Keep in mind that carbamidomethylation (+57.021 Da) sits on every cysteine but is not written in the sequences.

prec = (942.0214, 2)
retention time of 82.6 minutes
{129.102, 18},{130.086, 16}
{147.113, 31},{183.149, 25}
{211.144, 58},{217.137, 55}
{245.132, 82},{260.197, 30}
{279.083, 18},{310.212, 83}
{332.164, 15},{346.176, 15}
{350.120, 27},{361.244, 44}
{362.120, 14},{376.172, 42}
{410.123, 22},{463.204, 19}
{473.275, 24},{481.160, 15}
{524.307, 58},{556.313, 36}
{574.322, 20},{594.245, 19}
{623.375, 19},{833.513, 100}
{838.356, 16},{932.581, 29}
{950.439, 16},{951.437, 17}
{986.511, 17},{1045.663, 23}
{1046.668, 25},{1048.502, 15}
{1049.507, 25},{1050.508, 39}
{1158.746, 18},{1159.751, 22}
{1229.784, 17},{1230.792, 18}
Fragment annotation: y1 at 147.11; y2 at 260.20; y3 at 361.24; y4 at 524.31; y5 at 623.38; y7 at 833.51; y8 at 932.58; y9 at 1045.66; y10 at 1158.75; y11 at 1229.78; b2 at 245.13; b3 at 376.17; y1-18 at 129.10; y1-17 at 130.09; a2 at 217.14; int PL-28 at 183.15; int PL at 211.14; int MM[+15.9949] at 279.08; int LVP at 310.21; int M[+15.9949]AL at 332.16; int MM[+15.9949]A at 350.12; int MMM[+15.9949] at 410.12; int MM[+15.9949]AL at 463.20; int PLVY at 473.28; int MMM[+15.9949]A at 481.16; int PLVYT at 574.32; y9 iso1 at 1046.67; y10 iso1 at 1159.75; y11 iso1 at 1230.79
Call: MLMMM[+15.9949]ALLVPLVYTIK - 85%; alternatively MLMM[+15.9949]MALLVPLVYTIK - 15%
Same sequence; the site is what is uncertain.
PTMs: oxidation on M5 | Molecular formula: C87H151N17O20S4 | Precursor mass error: +4.2 ppm | From protein: Cytochrome c1, heme protein, mitochondrial (CYC1, P08574) | Organism: Homo sapiens | Stretches of unproven order: M1-L2, M4-M5, P10-L11

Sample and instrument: Sample organism: Homo sapiens. Experimental condition: clinical group: histologically normal; time: adult; material: heart; extract: SDS-PAGE gel protein fractionation; method: gel fractionation, LTQ Orbitrap Elite; fraction: 16. The protease here was trypsin. Fragmentation: HCD.